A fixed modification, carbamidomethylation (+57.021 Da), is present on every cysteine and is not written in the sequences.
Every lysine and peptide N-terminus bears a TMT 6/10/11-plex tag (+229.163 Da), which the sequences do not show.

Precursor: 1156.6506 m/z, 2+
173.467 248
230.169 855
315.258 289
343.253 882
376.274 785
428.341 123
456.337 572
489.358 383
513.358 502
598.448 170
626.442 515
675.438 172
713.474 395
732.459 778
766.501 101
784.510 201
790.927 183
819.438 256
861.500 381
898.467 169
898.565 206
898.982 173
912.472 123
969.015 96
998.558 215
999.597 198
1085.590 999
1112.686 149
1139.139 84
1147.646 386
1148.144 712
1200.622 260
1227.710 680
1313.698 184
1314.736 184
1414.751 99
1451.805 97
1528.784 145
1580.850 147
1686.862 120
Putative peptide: LIGLSANTLDSHEGWIK
Reliability: 0.99
PTMs: only the fixed ones
Precursor error: -3.3 ppm
Bond coverage: 16 of 16
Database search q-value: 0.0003
Organism: Chaetomium thermophilum
Precursor neutral mass: 2311.287 Da
Fragment ions: whole tag 230.169 | a1 315.258 | b1 343.253 | y1 376.274 | a2 428.341 | b2 456.337 | y2 489.358 | b3 513.358 | a4 598.448 | b4 626.442 | y3 675.438 | b5 713.474 | y4 732.459 | b6-H2O 766.501 | b6 784.510 | b13++ 790.927 | b14++ 819.438 | y5 861.500 | b15++ 912.472 | b16++ 969.015 | y6 998.558 | b8 999.597 | y7 1085.590 | b9 1112.686 | prec-H2O++ 1147.646 | prec-NH3++ 1148.144 | y8 1200.622 | b10 1227.710 | y9 1313.698 | b11 1314.736 | y10 1414.751 | b12 1451.805 | y11 1528.784 | b13 1580.850 | y13 1686.862

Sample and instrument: Sampled organism(s): Thermochaetoides thermophila. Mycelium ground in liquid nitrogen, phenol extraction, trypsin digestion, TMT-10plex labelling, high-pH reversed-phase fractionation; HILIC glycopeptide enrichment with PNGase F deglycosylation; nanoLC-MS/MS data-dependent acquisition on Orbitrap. Recorded for this sample: strain: CGMCC 3.17990; material: mycelium; medium: CCM medium; time: 3 days growth; temperature: 30, 50 and 55 °C mixed in one TMT set; fraction: 12. Protease for the digest: trypsin. For these measurements the instrument was Q Exactive Plus and fragmentation was done by HCD.